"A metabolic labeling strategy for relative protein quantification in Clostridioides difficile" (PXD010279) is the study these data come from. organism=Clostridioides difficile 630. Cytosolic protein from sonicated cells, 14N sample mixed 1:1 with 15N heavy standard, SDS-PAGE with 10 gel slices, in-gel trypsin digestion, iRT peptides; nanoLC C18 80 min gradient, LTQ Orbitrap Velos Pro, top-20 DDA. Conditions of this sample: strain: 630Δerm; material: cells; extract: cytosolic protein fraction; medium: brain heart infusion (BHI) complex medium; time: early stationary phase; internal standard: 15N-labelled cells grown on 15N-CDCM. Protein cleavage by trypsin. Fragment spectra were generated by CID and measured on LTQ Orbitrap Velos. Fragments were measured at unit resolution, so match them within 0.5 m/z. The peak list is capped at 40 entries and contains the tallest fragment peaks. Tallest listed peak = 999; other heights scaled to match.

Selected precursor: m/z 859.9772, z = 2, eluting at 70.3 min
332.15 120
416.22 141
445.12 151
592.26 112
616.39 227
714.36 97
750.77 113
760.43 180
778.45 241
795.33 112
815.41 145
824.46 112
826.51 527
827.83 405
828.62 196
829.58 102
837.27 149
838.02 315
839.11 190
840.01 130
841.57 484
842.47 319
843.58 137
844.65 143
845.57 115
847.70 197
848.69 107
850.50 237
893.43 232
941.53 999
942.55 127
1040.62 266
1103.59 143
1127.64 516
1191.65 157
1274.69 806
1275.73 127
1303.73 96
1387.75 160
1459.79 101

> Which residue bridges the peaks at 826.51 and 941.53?
The separation is 115.02, consistent with aspartate (D) at residue mass 115.03.

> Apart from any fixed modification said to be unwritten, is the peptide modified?
Yes: oxidation on M2 and oxidation on M5.

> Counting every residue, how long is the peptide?
16 residues in total.

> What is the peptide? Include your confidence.
AM[Oxidation]LIM[Oxidation]SVDPISLGVLK
Estimated confidence: very high, 99%
Next best: none close

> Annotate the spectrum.
y4 at 416.22, y6 at 616.39, y8 at 826.51, y9 at 941.53, y10 at 1040.62, y11 at 1127.64, y12 at 1274.69, y13 at 1387.75, y15++ at 824.46, b3 at 332.15, b4 at 445.12, b5 at 592.26, b7 at 778.45, b8 at 893.43, b10 at 1103.59, b12 at 1303.73, b14 at 1459.79, y15-H2O++ at 815.41, b7-H2O at 760.43, y9 isotope at 942.55, y12 isotope at 1275.73

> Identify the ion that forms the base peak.
The peak at m/z 941.53 is y9: the last 9 residues (DPISLGVLK), charge 1+.